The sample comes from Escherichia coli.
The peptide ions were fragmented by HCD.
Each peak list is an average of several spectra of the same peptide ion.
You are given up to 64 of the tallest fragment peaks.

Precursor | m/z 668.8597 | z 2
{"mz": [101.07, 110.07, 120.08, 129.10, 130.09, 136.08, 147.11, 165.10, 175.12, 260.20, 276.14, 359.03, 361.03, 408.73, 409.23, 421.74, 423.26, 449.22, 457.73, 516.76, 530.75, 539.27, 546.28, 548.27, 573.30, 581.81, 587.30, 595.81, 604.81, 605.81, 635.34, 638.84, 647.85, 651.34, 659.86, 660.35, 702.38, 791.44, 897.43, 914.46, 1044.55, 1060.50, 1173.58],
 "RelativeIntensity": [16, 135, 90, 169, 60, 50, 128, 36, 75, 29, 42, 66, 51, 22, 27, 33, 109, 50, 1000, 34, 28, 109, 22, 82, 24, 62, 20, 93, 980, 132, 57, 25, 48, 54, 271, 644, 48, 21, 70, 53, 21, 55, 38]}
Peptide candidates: {"FQNRRPDYIK": "high"}
Modifications: none | Chemical formula: C60H93N19O16 | Calculated mass: 1335.7048 Da | From protein: Superoxide dismutase [Mn] (sodA, P00448) | Location: 178-187 | Taxon: Escherichia coli | Order not shown by the fragments: F1-Q2, N3-R4, P6-D7
What each peak is: immonium Q (101.07) | immonium F (120.08) | y1-H2O (129.10) | y1-NH3 (130.09) | immonium Y (136.08) | y1 (147.11) | y2 (260.20) | b2 (276.14) | y3 (423.26) | b7-NH3(2+) (449.22) | b7(2+) (457.73) | b8-NH3(2+) (530.75) | b8(2+) (539.27) | b4 (546.28) | b9-NH3(2+) (587.30) | b9(2+) (595.81) | y5 (635.34) | precursor-H2O(2+) (659.86) | precursor-NH3(2+) (660.35) | b5 (702.38) | y6 (791.44) | b7-NH3 (897.43) | b7 (914.46) | y8-NH3 (1044.55) | b8-NH3 (1060.50) | b9-NH3 (1173.58)